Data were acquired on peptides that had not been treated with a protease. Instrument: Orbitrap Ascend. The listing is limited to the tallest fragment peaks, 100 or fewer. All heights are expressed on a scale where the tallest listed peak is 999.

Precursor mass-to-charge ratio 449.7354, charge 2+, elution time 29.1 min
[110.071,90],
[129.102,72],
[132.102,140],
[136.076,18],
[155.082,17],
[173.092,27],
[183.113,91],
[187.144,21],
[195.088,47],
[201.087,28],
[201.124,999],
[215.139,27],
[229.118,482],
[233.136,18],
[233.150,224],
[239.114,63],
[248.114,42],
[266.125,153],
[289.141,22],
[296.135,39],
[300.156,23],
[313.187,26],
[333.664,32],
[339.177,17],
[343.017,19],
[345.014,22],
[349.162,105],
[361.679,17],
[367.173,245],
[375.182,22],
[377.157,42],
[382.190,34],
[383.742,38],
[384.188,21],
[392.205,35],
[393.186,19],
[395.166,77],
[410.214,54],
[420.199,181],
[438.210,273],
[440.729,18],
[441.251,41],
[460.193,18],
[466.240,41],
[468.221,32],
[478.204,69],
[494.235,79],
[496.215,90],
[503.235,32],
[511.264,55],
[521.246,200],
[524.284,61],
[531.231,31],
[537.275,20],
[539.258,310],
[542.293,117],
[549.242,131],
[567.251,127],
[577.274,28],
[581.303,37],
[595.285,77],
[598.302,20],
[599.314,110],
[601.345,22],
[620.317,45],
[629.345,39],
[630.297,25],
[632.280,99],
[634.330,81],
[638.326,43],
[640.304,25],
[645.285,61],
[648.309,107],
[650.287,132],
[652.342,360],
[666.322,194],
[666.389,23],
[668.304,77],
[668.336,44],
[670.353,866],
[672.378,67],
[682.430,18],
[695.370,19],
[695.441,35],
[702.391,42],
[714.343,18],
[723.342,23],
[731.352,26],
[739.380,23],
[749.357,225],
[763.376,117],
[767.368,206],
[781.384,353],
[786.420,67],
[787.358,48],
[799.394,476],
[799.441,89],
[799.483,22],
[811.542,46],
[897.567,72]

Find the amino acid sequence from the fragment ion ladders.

The precursor at m/z 449.7354 with charge 2+ has a neutral mass of 897.456 Da.

y ladder, starting at 19.018 for water plus a proton, read from the C-terminus:
y1 132.102: +113.084 = L/I
y2 233.150: +101.048 = T
y 542.293: +309.143 = residues not identified by this step
y 599.314: +57.021 = G
y 670.353: +71.039 = A
y 799.394: +129.041 = E
Beyond the last y ion, up to the whole peptide (MH+): 99.07 = V

b ladder (N-terminus first), start = proton (1.007):
b2 229.118: +228.111 = a gap that may be D + L/I, or E + V, or M + P (this step gives no order)
b3 300.156: +71.038 = A
b5 494.235: +194.079 = a gap that may be G + H (this step gives no order)
b6 595.285: +101.050 = T
b7 666.322: +71.037 = A
b8 767.368: +101.046 = T
Remaining mass between the last b ion and MH+ - H2O: 113.08 = L/I

From b 494.235, y 542.293 and the neutral mass: 137.06 = H

VEAGHTATL, calculated mass 897.456 Da, is the peptide that was matched. These steps cannot tell L from I.

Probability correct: 99%
Peaks accounted for:
110.071: imm H
132.102: y1
155.082: int. TA-H2O
173.092: int. TA
195.088: int. GH
201.087: int. EA
201.124: a2
215.139: y2-H2O
229.118: b2
233.150: y2
239.114: int. HT
266.125: int. AGH
289.141: b6-H2O++
296.135: int. GHT
300.156: b3
333.664: b7++
367.173: int. AGHT
375.182: b8-H2O++
384.188: b8++
395.166: int. EAGH
440.729: precursor-H2O++
466.240: a5
494.235: b5
524.284: y5-H2O
542.293: y5
577.274: b6-H2O
581.303: y6-H2O
595.285: b6
599.314: y6
638.326: a7
648.309: b7-H2O
652.342: y7-H2O
666.322: b7
670.353: y7
749.357: b8-H2O
767.368: b8
781.384: y8-H2O
799.394: y8